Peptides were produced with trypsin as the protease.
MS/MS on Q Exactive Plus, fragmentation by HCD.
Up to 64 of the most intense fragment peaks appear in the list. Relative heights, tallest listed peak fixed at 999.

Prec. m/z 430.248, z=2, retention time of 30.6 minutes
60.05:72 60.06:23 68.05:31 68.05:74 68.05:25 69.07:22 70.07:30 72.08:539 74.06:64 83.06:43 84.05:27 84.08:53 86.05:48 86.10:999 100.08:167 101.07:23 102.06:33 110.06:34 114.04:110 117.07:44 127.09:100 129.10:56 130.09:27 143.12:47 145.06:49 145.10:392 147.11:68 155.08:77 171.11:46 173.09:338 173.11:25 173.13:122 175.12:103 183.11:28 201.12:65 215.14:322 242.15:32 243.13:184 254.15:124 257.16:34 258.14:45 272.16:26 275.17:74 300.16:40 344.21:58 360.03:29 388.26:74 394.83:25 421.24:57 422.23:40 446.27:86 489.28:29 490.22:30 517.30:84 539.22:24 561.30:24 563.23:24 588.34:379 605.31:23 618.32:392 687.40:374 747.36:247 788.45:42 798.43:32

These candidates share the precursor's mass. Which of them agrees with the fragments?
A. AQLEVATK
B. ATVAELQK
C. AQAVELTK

B

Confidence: near certain
Peak labels:
- 86.10: immonium L/I
- 72.08: immonium V
- 145.10: a2
- 588.34: y5
- 687.40: y6
- 173.09: b2
- 215.14: int(EL-28)
- 243.13: int(EL)
- 254.15: b3-18
- 173.13: int(TV-28)
- 517.30: y4
- 155.08: b2-18
- 275.17: y2
- 388.26: y3
- 147.11: y1
- 201.12: int(TV)
- 74.06: immonium T
- 344.21: y6^2
- 421.24: p-18^2
- 129.10: y1-18
- 84.08: immonium K-17
- 143.12: int(VA-28)
- 171.11: int(VA)
- 258.14: y2-17
- 788.45: y7
- 300.16: int(VAE)
- 257.16: y2-18
- 102.06: immonium E
- 242.15: int(LQ)
- 183.11: int(TV-18)
- 84.05: immonium E-18
- 130.09: y1-17
- 272.16: b3
- 101.07: immonium Q